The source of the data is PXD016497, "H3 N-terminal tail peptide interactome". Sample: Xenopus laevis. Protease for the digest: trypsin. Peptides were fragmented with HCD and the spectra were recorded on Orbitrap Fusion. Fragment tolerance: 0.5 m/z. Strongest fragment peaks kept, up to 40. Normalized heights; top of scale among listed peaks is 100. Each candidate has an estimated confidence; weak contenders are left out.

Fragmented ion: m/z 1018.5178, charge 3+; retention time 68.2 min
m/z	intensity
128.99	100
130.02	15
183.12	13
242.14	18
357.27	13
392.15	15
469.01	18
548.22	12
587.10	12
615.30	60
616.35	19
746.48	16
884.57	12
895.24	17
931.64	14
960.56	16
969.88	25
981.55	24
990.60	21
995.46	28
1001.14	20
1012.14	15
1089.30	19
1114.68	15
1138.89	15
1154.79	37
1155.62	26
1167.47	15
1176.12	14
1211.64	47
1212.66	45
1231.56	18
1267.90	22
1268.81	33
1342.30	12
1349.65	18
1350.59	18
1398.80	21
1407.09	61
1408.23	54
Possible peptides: {"IKDYLLMEEEFIRNQEQMKPLEEK": 0.90}
Elemental formula: C135H217N33O43S2
Calculated monoisotopic mass: 3052.5249 Da
Error: +2.2 ppm
Matched intensity: 44%
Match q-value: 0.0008
Precursor neutral mass: 3052.532 Da
Explained peaks:
128.99	100	y1-H2O
130.02	15	none
183.12	13	none
242.14	18	b2
357.27	13	b3
392.15	15	none
469.01	18	none
548.22	12	none
587.10	12	none
615.30	60	y5
616.35	19	none
746.48	16	b6
884.57	12	none
895.24	17	y14(2+)
931.64	14	none
960.56	16	none
969.88	25	b23(3+)
981.55	24	none
990.60	21	none
995.46	28	none
1001.14	20	none
1012.14	15	none
1089.30	19	y17(2+)
1114.68	15	none
1138.89	15	none
1154.79	37	y18(2+)
1155.62	26	none
1167.47	15	none
1176.12	14	none
1211.64	47	none
1212.66	45	none
1231.56	18	none
1267.90	22	y20(2+)
1268.81	33	b20(2+)
1342.30	12	none
1349.65	18	y21(2+)
1350.59	18	none
1398.80	21	none
1407.09	61	y22(2+)
1408.23	54	none